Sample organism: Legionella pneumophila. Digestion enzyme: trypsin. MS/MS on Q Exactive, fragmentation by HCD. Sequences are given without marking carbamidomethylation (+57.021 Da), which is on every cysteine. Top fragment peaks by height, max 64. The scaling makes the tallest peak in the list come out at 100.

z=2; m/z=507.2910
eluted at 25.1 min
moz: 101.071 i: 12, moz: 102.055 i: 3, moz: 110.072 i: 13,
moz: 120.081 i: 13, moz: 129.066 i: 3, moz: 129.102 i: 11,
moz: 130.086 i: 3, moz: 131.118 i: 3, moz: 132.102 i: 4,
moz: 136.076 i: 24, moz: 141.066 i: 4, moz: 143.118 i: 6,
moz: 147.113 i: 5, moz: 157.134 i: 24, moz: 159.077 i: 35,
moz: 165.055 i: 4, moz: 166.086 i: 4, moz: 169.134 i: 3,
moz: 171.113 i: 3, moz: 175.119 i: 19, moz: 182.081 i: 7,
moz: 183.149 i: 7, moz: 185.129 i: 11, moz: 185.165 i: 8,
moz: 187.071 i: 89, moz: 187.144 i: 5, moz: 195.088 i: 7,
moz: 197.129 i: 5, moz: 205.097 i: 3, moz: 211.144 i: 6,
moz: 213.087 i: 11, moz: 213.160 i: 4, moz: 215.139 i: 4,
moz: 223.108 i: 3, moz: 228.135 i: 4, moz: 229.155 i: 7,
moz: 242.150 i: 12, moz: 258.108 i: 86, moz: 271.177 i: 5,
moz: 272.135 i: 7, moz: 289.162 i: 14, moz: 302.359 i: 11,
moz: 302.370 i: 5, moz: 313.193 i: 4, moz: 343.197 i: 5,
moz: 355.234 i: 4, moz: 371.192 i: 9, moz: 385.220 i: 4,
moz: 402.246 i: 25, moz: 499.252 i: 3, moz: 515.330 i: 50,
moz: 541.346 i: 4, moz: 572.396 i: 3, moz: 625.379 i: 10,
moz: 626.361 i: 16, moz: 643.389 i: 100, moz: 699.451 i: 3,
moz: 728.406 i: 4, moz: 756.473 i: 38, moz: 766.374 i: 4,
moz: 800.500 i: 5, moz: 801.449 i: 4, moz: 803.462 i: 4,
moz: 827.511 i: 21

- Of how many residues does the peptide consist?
  Residue count: 9.

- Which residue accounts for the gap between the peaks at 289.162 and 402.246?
  gap=113.084; residue=leucine or isoleucine (L/I); residue mass=113.084

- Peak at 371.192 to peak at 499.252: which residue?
  Measured gap 128.060 versus residue mass 128.059: a match to glutamine (Q).

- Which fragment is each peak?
  643.389 y5, 187.071 b2, 258.108 b3, 515.330 y4, 756.473 y6, 159.077 a2, 402.246 y3, 157.134 internal AI-CO, 827.511 y7, 175.119 y1, 626.361 y5-NH3, 289.162 y2, 242.150 internal IQ, 101.071 imm(Q), 185.129 internal AI, 371.192 b4, 272.135 y2-NH3, 343.197 a4, 355.234 internal IQI, 228.135 internal IN, 385.220 y3-NH3, 499.252 b5

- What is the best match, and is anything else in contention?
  {"DAAIQIINR": "99%"}